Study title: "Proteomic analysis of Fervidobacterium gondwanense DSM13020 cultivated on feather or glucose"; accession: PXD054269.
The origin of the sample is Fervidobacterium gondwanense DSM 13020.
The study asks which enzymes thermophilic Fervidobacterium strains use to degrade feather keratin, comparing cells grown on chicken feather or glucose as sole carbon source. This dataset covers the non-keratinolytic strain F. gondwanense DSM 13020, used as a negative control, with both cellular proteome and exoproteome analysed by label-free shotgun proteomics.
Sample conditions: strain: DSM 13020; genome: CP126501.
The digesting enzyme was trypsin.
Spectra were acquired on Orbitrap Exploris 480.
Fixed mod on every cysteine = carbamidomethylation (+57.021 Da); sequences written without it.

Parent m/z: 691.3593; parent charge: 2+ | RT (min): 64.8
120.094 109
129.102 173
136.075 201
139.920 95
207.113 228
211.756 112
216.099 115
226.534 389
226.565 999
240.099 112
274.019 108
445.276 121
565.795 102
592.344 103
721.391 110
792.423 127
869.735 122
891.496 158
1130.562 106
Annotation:
y4: 445.276
y5 +F: 592.344
y6 +E: 721.391
y7 +A: 792.423
y8 +V: 891.496
y1-H2O: 129.102
y10-NH3²⁺: 565.795
a2: 207.113
imm(Y): 136.075
Call: AYQQVAEFLNAK 90%
Monoisotopic mass: 1380.7038 Da; Error: +0.2 ppm; Backbone bonds with an ion: 5 of 11; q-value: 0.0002; Organism: Fervidobacterium gondwanense